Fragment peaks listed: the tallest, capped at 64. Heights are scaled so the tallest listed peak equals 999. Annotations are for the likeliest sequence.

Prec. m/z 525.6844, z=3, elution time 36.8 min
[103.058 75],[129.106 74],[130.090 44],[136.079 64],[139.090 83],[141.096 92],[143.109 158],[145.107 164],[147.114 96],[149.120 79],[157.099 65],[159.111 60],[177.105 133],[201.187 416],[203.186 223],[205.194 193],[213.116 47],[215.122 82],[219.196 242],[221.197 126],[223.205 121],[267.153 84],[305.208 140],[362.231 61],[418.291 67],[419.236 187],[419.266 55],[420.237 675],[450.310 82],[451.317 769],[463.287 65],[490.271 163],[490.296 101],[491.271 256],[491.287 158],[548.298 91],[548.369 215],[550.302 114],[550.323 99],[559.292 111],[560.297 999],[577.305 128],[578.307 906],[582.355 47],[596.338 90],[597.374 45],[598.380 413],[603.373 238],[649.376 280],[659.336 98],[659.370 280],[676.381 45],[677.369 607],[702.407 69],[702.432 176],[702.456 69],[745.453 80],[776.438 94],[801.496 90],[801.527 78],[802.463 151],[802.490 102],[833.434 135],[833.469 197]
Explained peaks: y1 (451.317) | y2 (548.369) | b2 (490.296) | b3 (603.373) | b4 (702.456) | b5 (801.527)
Proposed sequence: (itraq8)-NAIVVLIPK(itraq8)
P(correct): 0.90
Chemical formula: C60[13C]14H131N17[15N]2O17
Mass error: -4.2 ppm
Explained intensity: 13%
Bond coverage: 6 of 8
Taxon: Felis catus
Order not fixed by the main ion series: N1-A2

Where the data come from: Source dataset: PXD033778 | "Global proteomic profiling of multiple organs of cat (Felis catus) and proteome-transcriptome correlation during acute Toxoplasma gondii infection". The sample was obtained from Felis catus. Protein cleavage by trypsin. Instrument: TripleTOF 5600.